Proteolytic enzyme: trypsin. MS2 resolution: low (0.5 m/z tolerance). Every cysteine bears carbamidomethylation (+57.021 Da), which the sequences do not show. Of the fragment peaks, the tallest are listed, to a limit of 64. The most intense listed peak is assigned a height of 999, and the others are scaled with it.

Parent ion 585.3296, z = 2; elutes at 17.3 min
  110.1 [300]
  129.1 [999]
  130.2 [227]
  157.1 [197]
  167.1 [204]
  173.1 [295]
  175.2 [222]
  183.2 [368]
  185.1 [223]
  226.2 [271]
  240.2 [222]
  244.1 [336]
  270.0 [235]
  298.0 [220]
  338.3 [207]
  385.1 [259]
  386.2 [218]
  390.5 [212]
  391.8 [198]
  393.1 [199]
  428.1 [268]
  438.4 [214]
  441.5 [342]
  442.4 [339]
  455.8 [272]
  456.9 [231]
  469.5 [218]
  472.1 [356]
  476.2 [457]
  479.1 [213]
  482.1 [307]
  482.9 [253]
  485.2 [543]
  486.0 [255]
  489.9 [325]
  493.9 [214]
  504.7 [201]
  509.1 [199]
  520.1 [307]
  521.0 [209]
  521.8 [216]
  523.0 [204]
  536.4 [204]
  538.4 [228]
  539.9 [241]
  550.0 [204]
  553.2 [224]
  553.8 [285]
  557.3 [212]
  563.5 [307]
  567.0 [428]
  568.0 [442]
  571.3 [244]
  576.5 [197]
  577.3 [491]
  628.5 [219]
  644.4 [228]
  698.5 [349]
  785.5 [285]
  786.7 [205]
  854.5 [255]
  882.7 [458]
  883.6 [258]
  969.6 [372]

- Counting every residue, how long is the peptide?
  Number of residues: 11.

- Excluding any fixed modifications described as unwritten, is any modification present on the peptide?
  Nope.

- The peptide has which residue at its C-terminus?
  Lysine, symbol K.

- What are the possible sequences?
  VTSPSPQKTPK (98%)

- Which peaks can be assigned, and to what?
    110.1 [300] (?)
  129.1 [999] (y1-H2O)
  130.2 [227] (?)
  157.1 [197] (?)
  167.1 [204] (?)
  173.1 [295] (a2)
  175.2 [222] (?)
  183.2 [368] (b2-H2O)
  185.1 [223] (?)
  226.2 [271] (y2-H2O)
  240.2 [222] (?)
  244.1 [336] (y2)
  270.0 [235] (?)
  298.0 [220] (?)
  338.3 [207] (?)
  385.1 [259] (b4)
  386.2 [218] (?)
  390.5 [212] (?)
  391.8 [198] (?)
  393.1 [199] (?)
  428.1 [268] (?)
  438.4 [214] (?)
  441.5 [342] (?)
  442.4 [339] (?)
  455.8 [272] (?)
  456.9 [231] (?)
  469.5 [218] (?)
  472.1 [356] (?)
  476.2 [457] (?)
  479.1 [213] (?)
  482.1 [307] (?)
  482.9 [253] (?)
  485.2 [543] (y9++)
  486.0 [255] (?)
  489.9 [325] (?)
  493.9 [214] (?)
  504.7 [201] (?)
  509.1 [199] (?)
  520.1 [307] (?)
  521.0 [209] (?)
  521.8 [216] (?)
  523.0 [204] (?)
  536.4 [204] (?)
  538.4 [228] (?)
  539.9 [241] (?)
  550.0 [204] (?)
  553.2 [224] (?)
  553.8 [285] (?)
  557.3 [212] (?)
  563.5 [307] (?)
  567.0 [428] (?)
  568.0 [442] (?)
  571.3 [244] (?)
  576.5 [197] (precursor-H2O++)
  577.3 [491] (?)
  628.5 [219] (?)
  644.4 [228] (?)
  698.5 [349] (y6)
  785.5 [285] (y7)
  786.7 [205] (?)
  854.5 [255] (?)
  882.7 [458] (y8)
  883.6 [258] (y8 isotope)
  969.6 [372] (y9)

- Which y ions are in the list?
  y2, y6, y7, y8 and y9.

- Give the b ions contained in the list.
  b4.

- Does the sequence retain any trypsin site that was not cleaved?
  The chain stayed uncut after K8, which makes 1.

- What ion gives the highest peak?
  The peak at m/z 129.1 comes from y1-H2O, that is, the last residue (K), charge 1+ after loss of water.